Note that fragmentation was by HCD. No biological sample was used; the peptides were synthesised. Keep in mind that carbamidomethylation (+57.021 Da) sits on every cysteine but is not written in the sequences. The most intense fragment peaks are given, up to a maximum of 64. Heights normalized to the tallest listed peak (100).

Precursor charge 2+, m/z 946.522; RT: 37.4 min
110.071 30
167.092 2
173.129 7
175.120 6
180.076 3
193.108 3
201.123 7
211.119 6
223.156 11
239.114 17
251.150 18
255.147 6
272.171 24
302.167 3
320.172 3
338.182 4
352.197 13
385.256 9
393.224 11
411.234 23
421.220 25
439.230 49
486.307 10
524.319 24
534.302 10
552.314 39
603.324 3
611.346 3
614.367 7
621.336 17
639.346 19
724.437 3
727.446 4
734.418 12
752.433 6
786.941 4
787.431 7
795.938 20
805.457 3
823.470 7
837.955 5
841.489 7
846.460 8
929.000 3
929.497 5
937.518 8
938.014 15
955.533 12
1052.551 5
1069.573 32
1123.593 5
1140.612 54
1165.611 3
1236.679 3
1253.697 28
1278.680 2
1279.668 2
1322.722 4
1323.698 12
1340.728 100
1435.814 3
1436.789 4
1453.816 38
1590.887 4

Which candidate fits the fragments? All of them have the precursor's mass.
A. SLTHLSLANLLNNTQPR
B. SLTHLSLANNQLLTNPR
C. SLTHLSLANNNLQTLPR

Best fit: C

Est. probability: 99%
Peak assignments: 175.120 [y1], 272.171 [y2], 385.256 [y3], 486.307 [y4], 614.367 [y5], 727.446 [y6], 841.489 [y7], 955.533 [y8], 1069.573 [y9], 1140.612 [y10], 1253.697 [y11], 1340.728 [y12], 1453.816 [y13], 1590.887 [y14], 795.938 [y14++], 846.460 [y15++], 201.123 [b2], 302.167 [b3], 439.230 [b4], 552.314 [b5], 639.346 [b6], 752.433 [b7], 823.470 [b8], 937.518 [b9], 1278.680 [b12], 255.147 [y2-NH3], 1052.551 [y9-NH3], 1123.593 [y10-NH3], 1236.679 [y11-NH3], 1322.722 [y12-H2O], 1323.698 [y12-NH3], 1435.814 [y13-H2O], 1436.789 [y13-NH3], 786.941 [y14-H2O++], 787.431 [y14-NH3++], 837.955 [y15-NH3++], 421.220 [b4-H2O], 534.302 [b5-H2O], 621.336 [b6-H2O], 734.418 [b7-H2O], 805.457 [b8-H2O], 173.129 [a2], 411.234 [a4], 524.319 [a5], 724.437 [a7], 938.014 [precursor-NH3++], 211.119 [internal TH-CO], 223.156 [internal HL-CO], 239.114 [internal TH], 251.150 [internal HL], 320.172 [internal HLS-H2O], 338.182 [internal HLS], 352.197 [internal LTH], 110.071 [H immonium]